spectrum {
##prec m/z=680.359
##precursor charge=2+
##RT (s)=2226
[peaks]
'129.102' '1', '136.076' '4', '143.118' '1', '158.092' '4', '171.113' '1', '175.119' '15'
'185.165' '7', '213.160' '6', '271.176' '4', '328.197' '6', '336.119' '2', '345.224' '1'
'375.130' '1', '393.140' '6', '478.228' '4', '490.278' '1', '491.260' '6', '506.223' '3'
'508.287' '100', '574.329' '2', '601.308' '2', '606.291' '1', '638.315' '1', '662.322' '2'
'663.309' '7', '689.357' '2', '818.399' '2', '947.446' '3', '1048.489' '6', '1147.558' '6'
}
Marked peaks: 158.092 = y1-17, 175.119 = y1, 185.165 = a2, 213.160 = b2, 574.329 = y5, 689.357 = y6, 818.399 = y7, 947.446 = y8, 1048.489 = y9, 1147.558 = y10
Proposed peptides:
  VIVTQ[+0.9840]EDLATNR	0.99
Theoretical neutral mass: 1358.7042 Da | Matched intensity: 25% | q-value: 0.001 | Measured neutral mass: 1358.703 Da

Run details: Peptides were generated by digestion with trypsin. Spectra were recorded on Orbitrap Exploris 480 using HCD fragmentation.